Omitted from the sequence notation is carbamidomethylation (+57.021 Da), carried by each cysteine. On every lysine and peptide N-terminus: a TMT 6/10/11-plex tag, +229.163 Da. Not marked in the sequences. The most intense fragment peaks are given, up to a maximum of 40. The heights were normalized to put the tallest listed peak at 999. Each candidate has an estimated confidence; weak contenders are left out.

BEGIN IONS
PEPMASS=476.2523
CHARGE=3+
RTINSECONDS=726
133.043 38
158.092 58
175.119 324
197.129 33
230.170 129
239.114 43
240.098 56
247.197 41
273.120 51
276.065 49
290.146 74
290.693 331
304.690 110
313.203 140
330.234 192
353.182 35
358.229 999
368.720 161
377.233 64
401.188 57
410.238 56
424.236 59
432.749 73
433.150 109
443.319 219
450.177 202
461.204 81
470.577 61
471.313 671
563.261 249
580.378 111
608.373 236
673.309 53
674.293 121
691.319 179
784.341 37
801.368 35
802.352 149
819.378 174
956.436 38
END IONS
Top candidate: QIHQQLCDR
Estimated probability: 0.99
Mods: only the fixed ones
Mass error: +0.1 ppm
Explained intensity: 84%
Backbone bonds with an ion: 8 of 8
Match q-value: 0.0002
Peaks accounted for: 133.043 is imm C(cam), 158.092 is y1-NH3, 175.119 is y1, 230.170 is intact tag, 273.120 is y2-NH3, 276.065 is internal CD, 290.146 is y2, 304.690 is b3²⁺, 330.234 is a1, 358.229 is b1, 368.720 is b4²⁺, 401.188 is y6-H2O²⁺, 424.236 is b5-NH3²⁺, 432.749 is b5²⁺, 433.150 is y3-NH3, 443.319 is a2, 450.177 is y3, 470.577 is prec-NH3³⁺, 471.313 is b2, 563.261 is y4, 580.378 is a3, 608.373 is b3, 673.309 is y5-H2O, 674.293 is y5-NH3, 691.319 is y5, 801.368 is y6-H2O, 802.352 is y6-NH3, 819.378 is y6, 956.436 is y7

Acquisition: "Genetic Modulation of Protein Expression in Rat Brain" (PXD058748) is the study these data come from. Sample origin: Rattus norvegicus. Conditions of this sample: material: whole brain. For digestion, trypsin was used. Measured on Orbitrap Fusion (HCD).